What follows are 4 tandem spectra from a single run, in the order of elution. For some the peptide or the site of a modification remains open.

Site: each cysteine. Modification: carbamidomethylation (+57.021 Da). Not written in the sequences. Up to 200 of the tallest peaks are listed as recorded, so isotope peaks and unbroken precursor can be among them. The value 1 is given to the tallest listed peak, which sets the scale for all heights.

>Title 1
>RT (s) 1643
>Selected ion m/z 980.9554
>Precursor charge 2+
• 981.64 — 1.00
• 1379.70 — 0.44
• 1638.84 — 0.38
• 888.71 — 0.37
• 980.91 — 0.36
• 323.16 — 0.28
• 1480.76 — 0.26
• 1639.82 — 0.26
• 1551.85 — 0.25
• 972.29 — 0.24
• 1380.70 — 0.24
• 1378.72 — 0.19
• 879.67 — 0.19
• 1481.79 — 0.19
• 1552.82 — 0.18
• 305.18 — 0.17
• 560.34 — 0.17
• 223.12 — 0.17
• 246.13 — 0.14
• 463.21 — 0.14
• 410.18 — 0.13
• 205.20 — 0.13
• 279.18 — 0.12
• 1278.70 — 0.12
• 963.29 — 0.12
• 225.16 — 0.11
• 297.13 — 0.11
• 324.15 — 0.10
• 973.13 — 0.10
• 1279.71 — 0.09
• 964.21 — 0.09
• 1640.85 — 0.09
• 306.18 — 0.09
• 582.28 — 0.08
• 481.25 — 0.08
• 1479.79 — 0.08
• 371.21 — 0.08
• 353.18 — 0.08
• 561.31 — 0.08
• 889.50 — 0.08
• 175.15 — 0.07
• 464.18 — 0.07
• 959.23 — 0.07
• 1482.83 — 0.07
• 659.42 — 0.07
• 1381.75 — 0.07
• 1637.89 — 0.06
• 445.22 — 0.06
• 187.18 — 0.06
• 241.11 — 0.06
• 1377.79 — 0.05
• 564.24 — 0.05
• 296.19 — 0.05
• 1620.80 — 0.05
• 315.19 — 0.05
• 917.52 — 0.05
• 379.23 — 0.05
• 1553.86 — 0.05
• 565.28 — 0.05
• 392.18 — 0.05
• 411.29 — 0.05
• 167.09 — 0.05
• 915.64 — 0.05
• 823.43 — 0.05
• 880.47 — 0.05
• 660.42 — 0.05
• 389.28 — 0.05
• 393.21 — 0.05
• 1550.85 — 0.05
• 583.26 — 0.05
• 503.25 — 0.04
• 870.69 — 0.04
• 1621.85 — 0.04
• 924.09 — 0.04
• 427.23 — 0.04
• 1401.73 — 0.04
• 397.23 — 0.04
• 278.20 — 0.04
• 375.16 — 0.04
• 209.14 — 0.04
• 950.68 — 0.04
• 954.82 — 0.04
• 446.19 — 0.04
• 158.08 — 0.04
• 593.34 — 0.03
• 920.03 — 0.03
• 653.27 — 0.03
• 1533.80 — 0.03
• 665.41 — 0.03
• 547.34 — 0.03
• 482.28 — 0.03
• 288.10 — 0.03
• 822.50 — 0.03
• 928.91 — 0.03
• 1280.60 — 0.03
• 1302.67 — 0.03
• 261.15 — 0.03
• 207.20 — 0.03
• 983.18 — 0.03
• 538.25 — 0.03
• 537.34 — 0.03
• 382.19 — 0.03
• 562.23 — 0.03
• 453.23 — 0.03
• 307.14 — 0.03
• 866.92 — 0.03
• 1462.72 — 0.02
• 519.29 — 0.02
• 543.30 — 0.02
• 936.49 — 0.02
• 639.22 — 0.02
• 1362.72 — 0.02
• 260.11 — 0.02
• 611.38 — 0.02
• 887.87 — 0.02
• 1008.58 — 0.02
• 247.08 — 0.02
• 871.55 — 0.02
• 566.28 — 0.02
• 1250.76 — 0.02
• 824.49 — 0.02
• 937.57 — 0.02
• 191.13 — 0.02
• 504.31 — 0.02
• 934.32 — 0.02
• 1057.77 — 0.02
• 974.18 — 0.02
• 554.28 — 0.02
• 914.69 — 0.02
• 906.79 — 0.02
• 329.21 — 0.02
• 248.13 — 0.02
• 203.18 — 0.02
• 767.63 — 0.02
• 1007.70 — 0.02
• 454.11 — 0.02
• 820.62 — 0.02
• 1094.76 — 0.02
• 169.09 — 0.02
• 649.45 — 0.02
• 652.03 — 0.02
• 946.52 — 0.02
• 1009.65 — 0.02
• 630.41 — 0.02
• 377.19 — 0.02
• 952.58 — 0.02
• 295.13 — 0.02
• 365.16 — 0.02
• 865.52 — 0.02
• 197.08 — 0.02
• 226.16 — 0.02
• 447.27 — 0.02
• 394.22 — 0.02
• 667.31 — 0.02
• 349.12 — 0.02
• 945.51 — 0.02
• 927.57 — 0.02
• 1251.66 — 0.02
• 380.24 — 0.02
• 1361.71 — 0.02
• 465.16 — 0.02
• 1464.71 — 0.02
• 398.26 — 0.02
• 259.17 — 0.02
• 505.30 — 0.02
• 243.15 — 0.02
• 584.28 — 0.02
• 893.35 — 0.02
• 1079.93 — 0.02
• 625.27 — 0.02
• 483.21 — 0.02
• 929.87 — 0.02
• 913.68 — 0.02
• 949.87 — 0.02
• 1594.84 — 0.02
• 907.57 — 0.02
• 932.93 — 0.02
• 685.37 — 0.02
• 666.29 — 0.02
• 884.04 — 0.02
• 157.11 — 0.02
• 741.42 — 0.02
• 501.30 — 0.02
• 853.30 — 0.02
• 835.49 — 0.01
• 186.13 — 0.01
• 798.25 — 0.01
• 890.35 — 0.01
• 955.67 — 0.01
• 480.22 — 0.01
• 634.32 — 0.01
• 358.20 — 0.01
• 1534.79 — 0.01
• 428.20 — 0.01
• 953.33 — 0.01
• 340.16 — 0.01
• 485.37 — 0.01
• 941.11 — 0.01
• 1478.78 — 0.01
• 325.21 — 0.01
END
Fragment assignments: no ion series assigned
Assignment: unidentified

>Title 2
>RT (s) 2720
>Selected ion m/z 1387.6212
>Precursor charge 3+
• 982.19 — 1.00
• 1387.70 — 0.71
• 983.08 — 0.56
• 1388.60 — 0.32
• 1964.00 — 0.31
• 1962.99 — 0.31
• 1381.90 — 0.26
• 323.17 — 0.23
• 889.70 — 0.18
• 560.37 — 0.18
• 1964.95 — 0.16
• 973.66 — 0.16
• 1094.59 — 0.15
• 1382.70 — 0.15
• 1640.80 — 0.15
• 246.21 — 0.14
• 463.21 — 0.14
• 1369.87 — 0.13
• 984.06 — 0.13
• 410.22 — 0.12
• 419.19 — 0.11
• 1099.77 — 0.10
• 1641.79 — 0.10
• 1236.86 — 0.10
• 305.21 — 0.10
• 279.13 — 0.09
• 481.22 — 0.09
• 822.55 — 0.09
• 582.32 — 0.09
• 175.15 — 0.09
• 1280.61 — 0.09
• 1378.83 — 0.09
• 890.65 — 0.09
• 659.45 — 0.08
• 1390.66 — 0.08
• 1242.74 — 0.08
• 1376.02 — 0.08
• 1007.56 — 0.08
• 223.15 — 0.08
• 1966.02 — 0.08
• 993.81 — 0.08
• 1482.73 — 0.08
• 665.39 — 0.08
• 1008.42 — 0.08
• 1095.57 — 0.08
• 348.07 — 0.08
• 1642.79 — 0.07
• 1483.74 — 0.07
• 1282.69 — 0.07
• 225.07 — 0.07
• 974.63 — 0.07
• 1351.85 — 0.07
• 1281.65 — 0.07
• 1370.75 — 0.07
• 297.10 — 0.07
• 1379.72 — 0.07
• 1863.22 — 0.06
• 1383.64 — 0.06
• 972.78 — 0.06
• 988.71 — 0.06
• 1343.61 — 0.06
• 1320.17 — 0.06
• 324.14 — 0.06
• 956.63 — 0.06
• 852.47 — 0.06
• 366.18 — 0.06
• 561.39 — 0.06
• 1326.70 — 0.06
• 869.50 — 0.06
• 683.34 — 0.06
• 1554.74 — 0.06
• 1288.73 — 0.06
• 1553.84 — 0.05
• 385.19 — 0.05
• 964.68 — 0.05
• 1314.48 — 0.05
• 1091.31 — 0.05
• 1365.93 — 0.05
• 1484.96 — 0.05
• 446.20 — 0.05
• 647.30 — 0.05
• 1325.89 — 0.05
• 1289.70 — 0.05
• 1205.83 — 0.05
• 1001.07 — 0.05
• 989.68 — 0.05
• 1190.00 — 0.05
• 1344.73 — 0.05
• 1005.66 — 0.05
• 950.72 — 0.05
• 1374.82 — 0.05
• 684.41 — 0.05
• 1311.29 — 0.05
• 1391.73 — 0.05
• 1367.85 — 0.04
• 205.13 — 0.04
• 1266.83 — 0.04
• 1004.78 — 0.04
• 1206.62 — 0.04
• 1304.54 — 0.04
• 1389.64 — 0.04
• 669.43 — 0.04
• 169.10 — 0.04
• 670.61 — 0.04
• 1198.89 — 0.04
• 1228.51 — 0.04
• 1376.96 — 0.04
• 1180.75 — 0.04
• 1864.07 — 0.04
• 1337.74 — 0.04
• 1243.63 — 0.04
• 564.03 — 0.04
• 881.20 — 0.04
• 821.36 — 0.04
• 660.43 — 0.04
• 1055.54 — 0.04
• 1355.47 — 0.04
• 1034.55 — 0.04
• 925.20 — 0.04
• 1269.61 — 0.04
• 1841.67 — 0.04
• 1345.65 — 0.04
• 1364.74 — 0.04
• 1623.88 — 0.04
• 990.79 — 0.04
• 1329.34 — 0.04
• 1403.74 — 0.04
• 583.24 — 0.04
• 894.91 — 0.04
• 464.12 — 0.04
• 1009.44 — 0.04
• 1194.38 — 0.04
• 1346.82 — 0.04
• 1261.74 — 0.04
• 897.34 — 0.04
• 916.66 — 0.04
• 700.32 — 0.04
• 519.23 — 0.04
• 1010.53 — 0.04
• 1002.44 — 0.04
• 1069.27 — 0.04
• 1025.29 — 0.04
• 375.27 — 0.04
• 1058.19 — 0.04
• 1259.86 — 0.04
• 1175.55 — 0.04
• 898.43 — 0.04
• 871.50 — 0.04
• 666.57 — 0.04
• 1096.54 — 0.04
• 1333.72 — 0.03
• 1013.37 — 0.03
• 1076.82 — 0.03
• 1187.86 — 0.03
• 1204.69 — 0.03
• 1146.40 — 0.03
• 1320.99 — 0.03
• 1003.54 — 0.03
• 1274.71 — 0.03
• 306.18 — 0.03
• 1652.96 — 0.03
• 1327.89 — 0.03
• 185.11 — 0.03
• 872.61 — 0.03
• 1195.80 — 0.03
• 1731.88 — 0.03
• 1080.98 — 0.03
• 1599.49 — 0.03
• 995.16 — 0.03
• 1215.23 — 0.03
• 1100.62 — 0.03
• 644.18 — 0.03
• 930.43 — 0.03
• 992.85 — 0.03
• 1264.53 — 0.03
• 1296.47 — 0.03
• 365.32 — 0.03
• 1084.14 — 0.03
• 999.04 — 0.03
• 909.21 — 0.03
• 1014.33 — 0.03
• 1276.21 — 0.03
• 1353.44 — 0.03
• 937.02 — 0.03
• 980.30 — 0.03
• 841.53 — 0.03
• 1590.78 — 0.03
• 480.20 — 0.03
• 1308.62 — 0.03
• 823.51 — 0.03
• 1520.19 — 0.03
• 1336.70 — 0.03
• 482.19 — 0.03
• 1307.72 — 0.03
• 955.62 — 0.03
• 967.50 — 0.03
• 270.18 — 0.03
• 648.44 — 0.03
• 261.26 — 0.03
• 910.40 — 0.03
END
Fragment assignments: no ion series assigned
Assignment: not identified

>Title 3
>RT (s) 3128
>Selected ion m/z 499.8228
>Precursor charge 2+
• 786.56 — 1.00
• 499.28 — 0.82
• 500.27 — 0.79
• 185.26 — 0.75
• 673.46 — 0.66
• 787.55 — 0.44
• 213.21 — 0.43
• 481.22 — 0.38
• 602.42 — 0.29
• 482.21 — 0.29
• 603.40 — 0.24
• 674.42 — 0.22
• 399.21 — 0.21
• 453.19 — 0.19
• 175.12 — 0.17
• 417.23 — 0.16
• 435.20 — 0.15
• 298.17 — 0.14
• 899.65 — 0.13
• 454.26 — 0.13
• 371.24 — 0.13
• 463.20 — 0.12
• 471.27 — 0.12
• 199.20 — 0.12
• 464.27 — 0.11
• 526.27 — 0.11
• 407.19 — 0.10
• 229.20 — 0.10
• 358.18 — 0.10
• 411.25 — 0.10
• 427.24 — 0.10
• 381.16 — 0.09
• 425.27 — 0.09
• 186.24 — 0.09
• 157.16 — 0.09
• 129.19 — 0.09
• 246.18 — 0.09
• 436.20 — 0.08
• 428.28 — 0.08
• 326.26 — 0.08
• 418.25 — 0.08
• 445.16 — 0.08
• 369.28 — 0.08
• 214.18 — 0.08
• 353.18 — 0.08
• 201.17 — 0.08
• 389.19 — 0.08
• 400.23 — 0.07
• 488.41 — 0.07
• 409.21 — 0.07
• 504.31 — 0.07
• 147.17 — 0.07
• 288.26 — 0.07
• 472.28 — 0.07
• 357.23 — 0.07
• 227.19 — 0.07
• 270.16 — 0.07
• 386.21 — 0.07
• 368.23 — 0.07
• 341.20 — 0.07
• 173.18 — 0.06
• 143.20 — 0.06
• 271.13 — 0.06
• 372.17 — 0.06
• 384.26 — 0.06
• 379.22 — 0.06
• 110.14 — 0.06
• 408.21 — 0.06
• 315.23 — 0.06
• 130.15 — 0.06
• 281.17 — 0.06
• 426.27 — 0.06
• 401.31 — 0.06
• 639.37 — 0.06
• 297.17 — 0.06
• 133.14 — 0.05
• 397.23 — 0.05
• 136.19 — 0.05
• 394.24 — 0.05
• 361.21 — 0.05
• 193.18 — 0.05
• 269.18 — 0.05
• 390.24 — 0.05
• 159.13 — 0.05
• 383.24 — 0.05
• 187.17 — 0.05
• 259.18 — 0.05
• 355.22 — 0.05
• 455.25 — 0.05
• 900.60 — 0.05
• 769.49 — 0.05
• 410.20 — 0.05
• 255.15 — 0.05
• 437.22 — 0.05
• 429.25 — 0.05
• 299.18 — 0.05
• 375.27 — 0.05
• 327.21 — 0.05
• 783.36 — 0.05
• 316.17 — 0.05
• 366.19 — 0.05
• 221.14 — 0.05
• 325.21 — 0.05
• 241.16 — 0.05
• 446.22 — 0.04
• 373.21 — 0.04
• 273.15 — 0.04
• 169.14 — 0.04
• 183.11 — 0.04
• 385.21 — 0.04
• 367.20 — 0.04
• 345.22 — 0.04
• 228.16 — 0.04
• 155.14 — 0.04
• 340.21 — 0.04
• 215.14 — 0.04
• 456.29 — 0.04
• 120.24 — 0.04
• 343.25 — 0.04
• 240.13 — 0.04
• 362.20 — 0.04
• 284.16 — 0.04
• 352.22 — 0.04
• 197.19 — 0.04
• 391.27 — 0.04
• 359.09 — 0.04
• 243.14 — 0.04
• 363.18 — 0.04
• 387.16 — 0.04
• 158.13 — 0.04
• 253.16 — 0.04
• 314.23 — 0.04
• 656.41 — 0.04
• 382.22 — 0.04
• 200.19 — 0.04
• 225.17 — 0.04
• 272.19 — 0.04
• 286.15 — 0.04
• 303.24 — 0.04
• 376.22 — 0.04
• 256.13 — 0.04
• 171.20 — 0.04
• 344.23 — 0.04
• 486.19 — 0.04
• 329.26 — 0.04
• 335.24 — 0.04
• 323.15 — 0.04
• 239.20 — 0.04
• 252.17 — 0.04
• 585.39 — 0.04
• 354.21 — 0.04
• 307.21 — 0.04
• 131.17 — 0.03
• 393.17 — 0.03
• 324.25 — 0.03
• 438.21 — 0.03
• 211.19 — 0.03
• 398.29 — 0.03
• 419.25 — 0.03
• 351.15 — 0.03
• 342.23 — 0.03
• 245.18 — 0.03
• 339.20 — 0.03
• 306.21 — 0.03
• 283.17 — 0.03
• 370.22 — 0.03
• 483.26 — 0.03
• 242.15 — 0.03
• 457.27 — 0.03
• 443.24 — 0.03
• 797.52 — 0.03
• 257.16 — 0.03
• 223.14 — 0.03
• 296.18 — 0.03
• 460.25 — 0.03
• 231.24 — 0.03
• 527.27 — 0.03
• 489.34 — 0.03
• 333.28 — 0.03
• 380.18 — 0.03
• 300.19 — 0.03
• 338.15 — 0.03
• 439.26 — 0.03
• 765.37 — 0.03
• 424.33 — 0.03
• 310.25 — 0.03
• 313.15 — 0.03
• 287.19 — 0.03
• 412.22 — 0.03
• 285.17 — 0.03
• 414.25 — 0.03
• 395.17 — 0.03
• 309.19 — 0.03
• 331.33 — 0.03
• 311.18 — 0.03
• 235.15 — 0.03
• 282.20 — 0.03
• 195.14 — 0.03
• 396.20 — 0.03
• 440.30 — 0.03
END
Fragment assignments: 147.17: y1+, 602.42: y5+, 673.46: y6+, 786.56: y7+, 899.65: y8+, 213.21: b2+, 326.26: b3+, 526.27: b5+, 129.19: y1-H2O+, 185.26: a2+, 527.27: b5+ isotope, 674.42: y6+ isotope, 787.55: y7+ isotope, 900.60: y8+ isotope
Assignment: VLLAERLGK (80%)

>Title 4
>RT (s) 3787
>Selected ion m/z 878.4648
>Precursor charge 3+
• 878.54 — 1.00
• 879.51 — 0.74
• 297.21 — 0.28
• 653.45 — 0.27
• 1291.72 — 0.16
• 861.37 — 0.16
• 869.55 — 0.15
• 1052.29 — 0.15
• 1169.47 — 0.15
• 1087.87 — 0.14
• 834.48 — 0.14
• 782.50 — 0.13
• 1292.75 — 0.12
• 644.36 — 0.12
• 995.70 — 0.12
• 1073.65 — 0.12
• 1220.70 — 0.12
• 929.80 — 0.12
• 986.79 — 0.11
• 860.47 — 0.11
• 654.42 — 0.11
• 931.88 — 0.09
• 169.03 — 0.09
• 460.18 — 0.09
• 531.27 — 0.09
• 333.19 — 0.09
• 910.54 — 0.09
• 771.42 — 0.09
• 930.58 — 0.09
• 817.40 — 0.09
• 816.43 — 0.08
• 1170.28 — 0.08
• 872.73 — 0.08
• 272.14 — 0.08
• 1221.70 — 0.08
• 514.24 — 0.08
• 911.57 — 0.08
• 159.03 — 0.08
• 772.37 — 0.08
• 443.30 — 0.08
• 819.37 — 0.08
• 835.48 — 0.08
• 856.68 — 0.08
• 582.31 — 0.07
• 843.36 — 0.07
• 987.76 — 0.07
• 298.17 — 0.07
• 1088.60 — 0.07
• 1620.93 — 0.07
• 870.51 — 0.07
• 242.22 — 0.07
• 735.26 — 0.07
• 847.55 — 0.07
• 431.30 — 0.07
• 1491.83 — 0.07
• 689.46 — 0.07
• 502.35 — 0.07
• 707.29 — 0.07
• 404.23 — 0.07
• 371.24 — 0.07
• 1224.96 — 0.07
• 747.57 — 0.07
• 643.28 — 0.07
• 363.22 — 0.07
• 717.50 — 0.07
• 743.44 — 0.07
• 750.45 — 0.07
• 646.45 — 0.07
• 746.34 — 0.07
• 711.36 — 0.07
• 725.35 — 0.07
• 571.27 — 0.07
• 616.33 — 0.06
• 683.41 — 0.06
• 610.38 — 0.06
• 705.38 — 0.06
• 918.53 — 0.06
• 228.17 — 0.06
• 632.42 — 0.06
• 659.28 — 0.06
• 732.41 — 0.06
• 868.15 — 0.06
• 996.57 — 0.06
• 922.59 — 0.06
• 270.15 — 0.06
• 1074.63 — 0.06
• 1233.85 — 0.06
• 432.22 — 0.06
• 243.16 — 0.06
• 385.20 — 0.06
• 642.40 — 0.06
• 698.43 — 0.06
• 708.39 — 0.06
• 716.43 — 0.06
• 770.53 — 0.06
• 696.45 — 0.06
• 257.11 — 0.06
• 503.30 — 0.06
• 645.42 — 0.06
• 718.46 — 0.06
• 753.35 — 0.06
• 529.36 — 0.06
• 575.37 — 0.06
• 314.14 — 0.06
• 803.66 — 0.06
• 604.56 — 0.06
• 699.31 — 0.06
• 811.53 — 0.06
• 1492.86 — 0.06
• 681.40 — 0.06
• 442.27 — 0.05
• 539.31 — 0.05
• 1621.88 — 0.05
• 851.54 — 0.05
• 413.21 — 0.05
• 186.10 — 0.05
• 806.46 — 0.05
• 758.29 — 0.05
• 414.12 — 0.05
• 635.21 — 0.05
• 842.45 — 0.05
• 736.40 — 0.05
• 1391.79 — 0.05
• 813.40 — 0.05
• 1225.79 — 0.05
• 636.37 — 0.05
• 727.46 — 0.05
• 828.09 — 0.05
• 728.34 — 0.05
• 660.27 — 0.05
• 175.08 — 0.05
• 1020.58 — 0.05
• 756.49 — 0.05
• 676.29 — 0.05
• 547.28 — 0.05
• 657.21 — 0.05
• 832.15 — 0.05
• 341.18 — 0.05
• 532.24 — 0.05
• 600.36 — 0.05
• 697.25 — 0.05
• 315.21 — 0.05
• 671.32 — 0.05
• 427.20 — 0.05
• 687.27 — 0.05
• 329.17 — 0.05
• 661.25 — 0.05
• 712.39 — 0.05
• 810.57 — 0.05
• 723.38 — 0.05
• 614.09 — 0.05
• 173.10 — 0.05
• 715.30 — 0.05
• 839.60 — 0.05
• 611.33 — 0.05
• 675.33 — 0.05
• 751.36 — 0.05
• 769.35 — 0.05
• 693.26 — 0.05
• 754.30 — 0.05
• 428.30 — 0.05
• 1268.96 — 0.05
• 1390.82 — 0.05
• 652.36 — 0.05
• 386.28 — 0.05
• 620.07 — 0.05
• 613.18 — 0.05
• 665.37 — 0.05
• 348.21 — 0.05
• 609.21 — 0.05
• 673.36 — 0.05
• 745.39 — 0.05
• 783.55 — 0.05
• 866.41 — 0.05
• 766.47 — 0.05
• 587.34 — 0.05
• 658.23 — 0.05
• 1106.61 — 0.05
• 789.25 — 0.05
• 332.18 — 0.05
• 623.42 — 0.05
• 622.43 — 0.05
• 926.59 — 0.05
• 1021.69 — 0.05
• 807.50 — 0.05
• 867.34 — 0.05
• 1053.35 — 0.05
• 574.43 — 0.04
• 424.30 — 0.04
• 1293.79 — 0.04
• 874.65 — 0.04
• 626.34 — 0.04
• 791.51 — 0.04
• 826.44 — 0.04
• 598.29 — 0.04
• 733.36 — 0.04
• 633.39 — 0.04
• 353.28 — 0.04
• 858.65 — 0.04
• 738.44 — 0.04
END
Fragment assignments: no ion series assigned
Assignment: unknown

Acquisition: Taxonomy: Trypanosoma brucei. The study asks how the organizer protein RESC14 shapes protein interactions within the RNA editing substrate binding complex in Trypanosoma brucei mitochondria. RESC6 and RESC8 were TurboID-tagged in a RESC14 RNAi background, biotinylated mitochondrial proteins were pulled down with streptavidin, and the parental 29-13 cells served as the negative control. Sample details: strain: procyclic form 29-13; material: mitochondrial extract; extract: streptavidin pulldown of biotinylated proteins; genotype: RESC6-TurboID, RESC14 RNAi. Digestion enzyme: trypsin. The instrument was Orbitrap Fusion Lumos, and the fragmentation method was HCD. MS2 resolution: low (0.5 m/z tolerance).